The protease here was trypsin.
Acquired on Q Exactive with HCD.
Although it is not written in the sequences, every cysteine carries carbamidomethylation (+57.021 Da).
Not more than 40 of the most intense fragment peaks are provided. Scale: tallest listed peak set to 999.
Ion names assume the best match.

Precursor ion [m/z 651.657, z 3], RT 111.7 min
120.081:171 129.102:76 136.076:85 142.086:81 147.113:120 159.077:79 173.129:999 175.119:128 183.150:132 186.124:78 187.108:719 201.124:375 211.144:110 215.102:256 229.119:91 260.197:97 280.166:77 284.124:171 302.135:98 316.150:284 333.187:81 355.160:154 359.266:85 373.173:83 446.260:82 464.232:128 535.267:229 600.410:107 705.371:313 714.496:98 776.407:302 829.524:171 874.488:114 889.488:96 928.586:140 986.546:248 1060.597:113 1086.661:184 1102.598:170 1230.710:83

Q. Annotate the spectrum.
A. 173.129 -> a2+; 201.124 -> b2+; 705.371 -> y7+; 776.407 -> y8+; 316.150 -> b3+; 986.546 -> y10+; 535.267 -> y5+; 120.081 -> F immonium; 183.150 -> PL-CO internal; 464.232 -> y4+; 175.119 -> y1+; 211.144 -> PL internal; 889.488 -> y9+; 229.119 -> ID internal; 333.187 -> y3+; 159.077 -> GT internal

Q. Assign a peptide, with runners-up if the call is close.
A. SIDTNMGFTPLAGLAMGTR
Posterior probability: 99%
Probable co-eluting peptide: DVSAVDLGAIVIK/2 at m/z 650.38, with 147.113 -> y1+; 215.102 -> b2+; 260.197 -> y2+; 302.135 -> b3+; 359.266 -> y3+; 373.173 -> b4+; 600.410 -> y6+